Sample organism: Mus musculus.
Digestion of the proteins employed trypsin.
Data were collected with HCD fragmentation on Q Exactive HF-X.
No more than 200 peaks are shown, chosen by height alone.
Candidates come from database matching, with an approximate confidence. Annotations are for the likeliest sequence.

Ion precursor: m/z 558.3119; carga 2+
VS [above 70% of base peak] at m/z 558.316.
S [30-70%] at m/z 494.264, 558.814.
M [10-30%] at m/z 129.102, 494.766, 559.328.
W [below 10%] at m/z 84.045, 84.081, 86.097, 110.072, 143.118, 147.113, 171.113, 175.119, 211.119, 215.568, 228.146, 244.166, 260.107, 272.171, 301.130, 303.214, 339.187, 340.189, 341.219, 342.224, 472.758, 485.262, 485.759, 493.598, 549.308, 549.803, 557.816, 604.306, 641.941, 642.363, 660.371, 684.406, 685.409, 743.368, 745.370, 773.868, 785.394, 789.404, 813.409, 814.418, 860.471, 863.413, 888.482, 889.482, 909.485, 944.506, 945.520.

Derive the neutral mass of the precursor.
The m/z less the proton mass (1.00728), all multiplied by 2, is 1114.609 Da.

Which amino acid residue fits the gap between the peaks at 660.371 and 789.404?
The gap amounts to 129.033; the matching residue is glutamate (E) at residue mass 129.043.

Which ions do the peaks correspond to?
y1 +K: 147.113
y2 +R: 303.214
y5 +ELD: 660.371
y6 +E: 789.404
y7 +V: 888.482
b2 +AR: 228.146
b7: 813.409
b8++ +R: 485.262
y1-H2O: 129.102
y5-H2O: 642.363
b2-NH3: 211.119
p-H2O++: 549.308
p-NH3++: 549.803
p++: 558.316
E-H2O immonium: 84.045
K-NH3 immonium: 84.081
L/I immonium: 86.097
p++ M+1: 558.814
b7 M+1: 814.418
y7 M+1: 889.482

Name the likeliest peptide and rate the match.
ARVEELDRK (99%)

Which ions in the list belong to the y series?
y1, y2, y5, y6 and y7.

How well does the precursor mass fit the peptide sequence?
The error is -0.2 ppm, given a calculated m/z of 558.3120.